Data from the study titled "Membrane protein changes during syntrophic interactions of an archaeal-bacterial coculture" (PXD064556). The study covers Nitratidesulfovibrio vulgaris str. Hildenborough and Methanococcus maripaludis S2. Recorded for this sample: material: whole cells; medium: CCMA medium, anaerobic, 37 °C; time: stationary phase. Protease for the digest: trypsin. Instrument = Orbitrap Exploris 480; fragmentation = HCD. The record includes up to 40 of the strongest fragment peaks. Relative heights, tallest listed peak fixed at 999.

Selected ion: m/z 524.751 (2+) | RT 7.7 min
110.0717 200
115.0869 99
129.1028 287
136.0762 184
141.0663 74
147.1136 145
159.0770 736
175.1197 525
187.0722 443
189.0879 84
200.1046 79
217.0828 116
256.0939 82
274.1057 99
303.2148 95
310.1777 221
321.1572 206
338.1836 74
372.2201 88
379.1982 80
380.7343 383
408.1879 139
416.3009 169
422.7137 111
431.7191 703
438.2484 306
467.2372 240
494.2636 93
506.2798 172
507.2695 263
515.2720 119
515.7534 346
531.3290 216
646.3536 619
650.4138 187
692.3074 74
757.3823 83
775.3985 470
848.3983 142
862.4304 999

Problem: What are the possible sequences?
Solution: DASEDDIKR
Assignment confidence: 0.99
Runners-up: none in contention

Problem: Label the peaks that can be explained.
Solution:
m/z 862.4304: y7
m/z 159.0770: a2
m/z 431.7191: y7²⁺
m/z 646.3536: y5
m/z 175.1197: y1
m/z 775.3985: y6
m/z 187.0722: b2
m/z 467.2372: y8²⁺
m/z 531.3290: y4
m/z 416.3009: y3
m/z 217.0828: internal SE
m/z 422.7137: y7-H2O²⁺
m/z 274.1057: b3
m/z 303.2148: y2
m/z 189.0879: internal SE-CO
m/z 757.3823: y6-H2O
m/z 256.0939: b3-H2O
m/z 379.1982: y6-H2O²⁺